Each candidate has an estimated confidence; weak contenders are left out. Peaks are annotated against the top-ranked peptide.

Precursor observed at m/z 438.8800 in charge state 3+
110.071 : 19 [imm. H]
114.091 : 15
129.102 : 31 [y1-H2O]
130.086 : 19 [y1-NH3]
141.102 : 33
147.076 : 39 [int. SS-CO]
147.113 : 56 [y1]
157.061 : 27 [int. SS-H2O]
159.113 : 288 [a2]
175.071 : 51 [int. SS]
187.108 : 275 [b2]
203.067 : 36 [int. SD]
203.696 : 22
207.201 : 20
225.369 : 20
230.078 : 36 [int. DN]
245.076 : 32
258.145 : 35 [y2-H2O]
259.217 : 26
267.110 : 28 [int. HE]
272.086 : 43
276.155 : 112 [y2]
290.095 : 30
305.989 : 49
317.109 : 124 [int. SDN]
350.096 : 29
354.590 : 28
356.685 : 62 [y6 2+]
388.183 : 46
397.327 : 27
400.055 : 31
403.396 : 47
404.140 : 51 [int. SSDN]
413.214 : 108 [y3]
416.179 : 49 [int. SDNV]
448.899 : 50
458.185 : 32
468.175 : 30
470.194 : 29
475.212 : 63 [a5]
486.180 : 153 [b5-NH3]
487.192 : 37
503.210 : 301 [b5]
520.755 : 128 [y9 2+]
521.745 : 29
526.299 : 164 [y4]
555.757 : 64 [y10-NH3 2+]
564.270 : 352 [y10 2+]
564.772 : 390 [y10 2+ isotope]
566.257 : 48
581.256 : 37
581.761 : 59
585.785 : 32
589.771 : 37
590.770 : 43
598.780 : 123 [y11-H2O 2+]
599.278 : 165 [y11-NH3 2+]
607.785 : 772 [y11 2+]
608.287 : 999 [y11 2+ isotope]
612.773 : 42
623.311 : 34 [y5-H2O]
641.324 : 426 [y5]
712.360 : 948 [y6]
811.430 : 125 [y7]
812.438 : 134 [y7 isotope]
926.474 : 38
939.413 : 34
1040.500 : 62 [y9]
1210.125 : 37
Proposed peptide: VSSDNVADLHEK selected as M+1, good, 90%
Backbone bonds with an ion: 10 of 11; Source protein: Proteasome subunit beta type-5 (PSMB5, P28074); Observed mass: 1313.618 Da (M+1 peak); Residues the ladder does not order: D4-N5

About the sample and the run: Sample species: Homo sapiens. The protease here was trypsin. Precursor fragmentation: HCD.